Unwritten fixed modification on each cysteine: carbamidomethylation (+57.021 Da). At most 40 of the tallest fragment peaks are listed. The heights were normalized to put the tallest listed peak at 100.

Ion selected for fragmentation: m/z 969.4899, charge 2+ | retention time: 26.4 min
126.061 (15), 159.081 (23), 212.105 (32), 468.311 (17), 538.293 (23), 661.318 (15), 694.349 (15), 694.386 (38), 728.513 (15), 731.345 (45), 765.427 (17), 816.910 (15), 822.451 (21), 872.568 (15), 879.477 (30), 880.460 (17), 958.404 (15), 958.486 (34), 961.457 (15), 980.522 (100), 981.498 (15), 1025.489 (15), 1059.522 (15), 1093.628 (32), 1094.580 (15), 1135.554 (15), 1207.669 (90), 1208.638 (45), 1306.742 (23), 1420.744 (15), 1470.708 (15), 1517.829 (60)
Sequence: ASFDPNVNLTGGAPEPVPR (confidence 99%)
PTMs: none | Molecular formula: C85H132N24O28 | Theoretical neutral mass: 1936.9643 Da | Share of listed intensity explained: 69%
Marked peaks: 980.522 = y10; 1207.669 = y12; 1517.829 = y15; 731.345 = b7; 694.386 = y6; 958.486 = b9; 212.105 = int. PN; 1093.628 = y11; 879.477 = y9; 538.293 = y11-H2O 2+; 1306.742 = y13; 822.451 = y8; 765.427 = y7; 816.910 = y16 2+; 1059.522 = b10; 1420.744 = y14; 1470.708 = b15

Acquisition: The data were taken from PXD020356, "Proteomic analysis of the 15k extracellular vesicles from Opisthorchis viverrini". organism=Opisthorchis viverrini. Experimental condition: material: extracellular vesicles pelleting at 15,000 g (microvesicles); extract: EV cargo (luminal) proteins. The sample was digested using trypsin. Measurements were performed with TripleTOF 6600 as the instrument.